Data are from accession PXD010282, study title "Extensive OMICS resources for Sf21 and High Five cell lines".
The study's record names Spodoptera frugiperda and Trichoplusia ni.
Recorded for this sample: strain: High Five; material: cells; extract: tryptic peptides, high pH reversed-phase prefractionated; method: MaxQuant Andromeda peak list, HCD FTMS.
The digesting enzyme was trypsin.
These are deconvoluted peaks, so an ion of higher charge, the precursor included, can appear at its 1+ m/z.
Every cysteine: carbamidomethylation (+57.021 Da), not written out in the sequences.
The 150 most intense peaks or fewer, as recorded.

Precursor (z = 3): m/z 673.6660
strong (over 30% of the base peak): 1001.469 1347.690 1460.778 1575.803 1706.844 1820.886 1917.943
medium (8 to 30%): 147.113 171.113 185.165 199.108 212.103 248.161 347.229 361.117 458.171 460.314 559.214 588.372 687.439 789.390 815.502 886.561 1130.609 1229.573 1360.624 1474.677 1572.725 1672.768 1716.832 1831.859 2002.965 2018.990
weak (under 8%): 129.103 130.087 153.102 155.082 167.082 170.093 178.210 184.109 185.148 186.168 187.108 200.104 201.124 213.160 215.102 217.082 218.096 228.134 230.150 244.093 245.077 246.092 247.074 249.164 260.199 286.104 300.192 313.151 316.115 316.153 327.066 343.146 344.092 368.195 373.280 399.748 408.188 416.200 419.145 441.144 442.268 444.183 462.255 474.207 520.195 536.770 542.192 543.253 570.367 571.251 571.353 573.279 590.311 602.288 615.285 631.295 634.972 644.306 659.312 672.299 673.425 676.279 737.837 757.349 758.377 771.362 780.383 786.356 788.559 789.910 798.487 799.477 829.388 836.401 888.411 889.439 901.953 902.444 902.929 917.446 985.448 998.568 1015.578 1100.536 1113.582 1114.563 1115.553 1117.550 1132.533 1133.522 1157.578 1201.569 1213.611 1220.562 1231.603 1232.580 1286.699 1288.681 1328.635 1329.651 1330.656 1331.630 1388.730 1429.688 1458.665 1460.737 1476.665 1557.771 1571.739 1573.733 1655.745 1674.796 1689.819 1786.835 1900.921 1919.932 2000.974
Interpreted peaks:
147.11 → y1
248.16 → y2
347.23 → y3
462.26 → y4
590.31 → y5
1347.69 → y11
1460.78 → y12
1575.80 → y13
1706.84 → y14
1820.89 → y15
1917.94 → y16
199.11 → b2
313.15 → b3
559.21 → b5
536.77 → b9^2
1201.57 → b10
1429.69 → b12
1672.77 → b14
129.10 → y1-H2O
130.09 → y1-NH3
230.15 → y2-H2O
1330.66 → y11-NH3
1689.82 → y14-NH3
1900.92 → y16-NH3
542.19 → b5-NH3
1655.75 → b14-NH3
171.11 → a2
2018.99 → prec
184.11 → internal-PN-CO
187.11 → internal-DV-CO
201.12 → internal-VT
212.10 → internal-PN
215.10 → internal-DV
218.10 → internal-NM-CO
228.13 → internal-VQ
244.09 → internal-QD
246.09 → internal-NM
247.07 → internal-MD
316.15 → internal-DVT
343.15 → internal-PNM
361.12 → internal-NMD
458.17 → internal-PNMD
659.31 → internal-PFREE
249.16 → y2 isotope
Best candidate: TPNMDIPFREEVQDVTK
Estimated confidence: confident
Modified residues: none; Mass error: -0.9 ppm; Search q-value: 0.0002; Order not shown by the fragments: P7-R9, E11-V12